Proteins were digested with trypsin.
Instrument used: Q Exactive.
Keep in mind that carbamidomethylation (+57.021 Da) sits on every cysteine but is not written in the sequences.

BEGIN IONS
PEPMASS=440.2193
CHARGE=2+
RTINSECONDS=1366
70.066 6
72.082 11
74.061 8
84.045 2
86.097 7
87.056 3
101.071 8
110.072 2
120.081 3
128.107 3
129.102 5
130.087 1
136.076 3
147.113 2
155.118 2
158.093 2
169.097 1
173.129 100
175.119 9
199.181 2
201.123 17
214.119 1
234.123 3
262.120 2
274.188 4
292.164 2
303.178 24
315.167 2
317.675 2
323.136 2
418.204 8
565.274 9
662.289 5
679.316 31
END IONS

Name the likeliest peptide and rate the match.
TVNFDGAR
Reliability: confident, 99%

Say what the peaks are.
y1 = 175.12 | y3 = 303.18 | y4 = 418.20 | y5 = 565.27 | y6 = 679.32 | b2 = 201.12 | b3 = 315.17 | y1-17 = 158.09 | y6-17 = 662.29 | a1 = 74.06 | a2 = 173.13 | VN internal = 214.12 | NF-28 internal = 234.12 | NF internal = 262.12 | imm(V) = 72.08 | imm(N) = 87.06 | imm(F) = 120.08